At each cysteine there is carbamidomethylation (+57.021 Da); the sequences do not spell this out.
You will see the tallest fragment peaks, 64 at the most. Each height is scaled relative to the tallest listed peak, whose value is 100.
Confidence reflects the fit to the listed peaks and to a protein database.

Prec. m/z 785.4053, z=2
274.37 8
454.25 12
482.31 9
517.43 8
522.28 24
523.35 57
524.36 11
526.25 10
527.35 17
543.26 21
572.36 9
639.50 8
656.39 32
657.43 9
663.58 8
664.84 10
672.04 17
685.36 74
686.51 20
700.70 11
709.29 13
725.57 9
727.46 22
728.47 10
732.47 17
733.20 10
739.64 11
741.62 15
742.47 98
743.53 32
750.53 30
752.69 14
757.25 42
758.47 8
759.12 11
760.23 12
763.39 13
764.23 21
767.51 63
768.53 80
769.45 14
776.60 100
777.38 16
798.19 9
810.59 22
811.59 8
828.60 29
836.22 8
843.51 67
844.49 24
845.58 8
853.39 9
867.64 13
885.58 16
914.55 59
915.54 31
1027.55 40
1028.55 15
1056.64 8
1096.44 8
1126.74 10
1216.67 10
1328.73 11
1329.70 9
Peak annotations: 517.43 is y4, 685.36 is y6, 742.47 is y7, 843.51 is y8, 914.55 is y9, 1027.55 is y10, 1126.74 is y11, 1328.73 is y13, 664.84 is y13²⁺, 543.26 is b5, 656.39 is b6, 727.46 is b7, 828.60 is b8, 885.58 is b9, 526.25 is b5-NH3, 639.50 is b6-NH3, 810.59 is b8-H2O, 867.64 is b9-H2O, 776.60 is precursor-H2O²⁺, 657.43 is b6 isotope, 686.51 is y6 isotope, 728.47 is b7 isotope, 743.53 is y7 isotope, 811.59 is b8-H2O isotope, 844.49 is y8 isotope, 915.54 is y9 isotope, 1028.55 is y10 isotope, 1329.70 is y13 isotope
Leading candidate: LQSDVLATGPANNNR (0.99)
Chemical formula: C64H108N22O24 | Mass error: +3.4 ppm | Matched intensity: 56% | Backbone bonds with an ion: 8 of 14 | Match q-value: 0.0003 | Protein match: DENN domain-containing protein 5B (Dennd5b, A2RSQ0) | Protein positions: 658-672 | Taxon: Mus musculus | Neutral mass: 1568.796 Da | Order not fixed by the main ion series: L1-Q2, S3-D4, P10-A11, N12-R15

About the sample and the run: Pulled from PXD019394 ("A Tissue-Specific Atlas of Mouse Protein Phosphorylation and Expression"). Derived from Mus musculus. Sample conditions: run type: fraction series; material: brain; extract: whole proteome, in-gel tryptic digest; fraction: 4. The protease used was trypsin. The instrument in this experiment was LTQ Orbitrap; ions were fragmented by CID. Expect fragment mass errors of up to 0.5 m/z.